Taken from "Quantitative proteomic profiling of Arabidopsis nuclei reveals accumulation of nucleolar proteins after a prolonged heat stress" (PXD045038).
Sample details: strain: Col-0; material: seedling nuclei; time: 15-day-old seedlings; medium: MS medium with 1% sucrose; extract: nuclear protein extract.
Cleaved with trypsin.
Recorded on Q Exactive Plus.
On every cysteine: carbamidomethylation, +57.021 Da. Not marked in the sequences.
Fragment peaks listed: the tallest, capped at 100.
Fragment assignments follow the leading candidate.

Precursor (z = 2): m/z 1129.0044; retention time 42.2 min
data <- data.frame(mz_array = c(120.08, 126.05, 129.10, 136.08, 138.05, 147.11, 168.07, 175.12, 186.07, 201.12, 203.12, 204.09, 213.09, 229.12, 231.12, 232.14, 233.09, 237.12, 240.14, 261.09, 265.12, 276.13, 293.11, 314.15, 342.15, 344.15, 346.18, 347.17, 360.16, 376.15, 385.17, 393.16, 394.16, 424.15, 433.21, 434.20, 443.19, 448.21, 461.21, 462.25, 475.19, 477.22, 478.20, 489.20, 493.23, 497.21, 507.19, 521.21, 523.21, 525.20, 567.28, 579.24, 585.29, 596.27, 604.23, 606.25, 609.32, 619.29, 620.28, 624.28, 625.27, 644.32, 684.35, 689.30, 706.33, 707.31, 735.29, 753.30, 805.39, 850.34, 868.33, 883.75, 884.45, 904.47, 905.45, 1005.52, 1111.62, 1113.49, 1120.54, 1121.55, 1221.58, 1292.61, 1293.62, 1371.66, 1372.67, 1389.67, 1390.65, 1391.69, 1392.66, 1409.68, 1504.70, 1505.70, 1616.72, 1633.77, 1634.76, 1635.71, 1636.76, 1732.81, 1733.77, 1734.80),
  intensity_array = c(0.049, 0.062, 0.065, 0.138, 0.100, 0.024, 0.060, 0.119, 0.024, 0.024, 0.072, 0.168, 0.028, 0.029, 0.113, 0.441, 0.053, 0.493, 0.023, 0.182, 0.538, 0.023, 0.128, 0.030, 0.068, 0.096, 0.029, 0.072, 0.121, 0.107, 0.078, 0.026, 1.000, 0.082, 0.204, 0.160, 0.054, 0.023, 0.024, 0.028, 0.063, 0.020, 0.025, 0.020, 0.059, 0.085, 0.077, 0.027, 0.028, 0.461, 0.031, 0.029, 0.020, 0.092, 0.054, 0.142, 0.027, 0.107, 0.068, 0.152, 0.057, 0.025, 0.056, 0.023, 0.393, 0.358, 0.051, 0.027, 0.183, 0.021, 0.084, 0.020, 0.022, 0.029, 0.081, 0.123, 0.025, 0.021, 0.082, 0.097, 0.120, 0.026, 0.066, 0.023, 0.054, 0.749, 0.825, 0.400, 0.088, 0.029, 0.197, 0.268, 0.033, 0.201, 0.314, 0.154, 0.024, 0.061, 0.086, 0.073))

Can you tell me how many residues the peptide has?
20 residues in total.

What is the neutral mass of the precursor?
Take the m/z, subtract 1.00728, multiply what remains by 2, and you get 2255.994 Da.

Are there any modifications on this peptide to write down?
No, there is none to report.

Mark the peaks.
175.12 -> y1, 232.14 -> y2, 346.18 -> y3, 433.21 -> y4, 619.29 -> y5, 706.33 -> y6, 805.39 -> y7, 904.47 -> y8, 1005.52 -> y9, 1120.54 -> y10, 1221.58 -> y11, 1292.61 -> y12, 1389.67 -> y13, 1504.70 -> y14, 1633.77 -> y15, 1732.81 -> y16, 265.12 -> b2, 394.16 -> b3, 525.20 -> b4, 624.28 -> b5, 753.30 -> b6, 868.33 -> b7, 689.30 -> y6-NH3, 1371.66 -> y13-H2O, 1372.67 -> y13-NH3, 1616.72 -> y15-NH3, 376.15 -> b3-H2O, 507.19 -> b4-H2O, 606.25 -> b5-H2O, 735.29 -> b6-H2O, 850.34 -> b7-H2O, 237.12 -> a2, 596.27 -> a5, 201.12 -> int TV, 203.12 -> int MV-CO, 213.09 -> int DP, 229.12 -> int VE, 231.12 -> int MV, 233.09 -> int EM-CO, 261.09 -> int EM, 293.11 -> int YE, 342.15 -> int EMV-H2O, 344.15 -> int VED, 360.16 -> int EMV, 385.17 -> int DPAT, 424.15 -> int YEM, 475.19 -> int SWSN, 489.20 -> int EMVE, 136.08 -> Imm-Y, 1121.55 -> y10 iso1, 1505.70 -> y14 iso1

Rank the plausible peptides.
TYEMVEDPATDTVVSWSNGR (confidence 0.99)

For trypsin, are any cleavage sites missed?
Missed cleavages: none.

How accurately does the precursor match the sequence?
The expected m/z is 1129.0075, making the error -2.8 ppm.

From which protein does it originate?
Heat stress transcription factor A-2 (HSFA2, O80982), residues 49 to 68 (other genes whose proteins hold it: 5).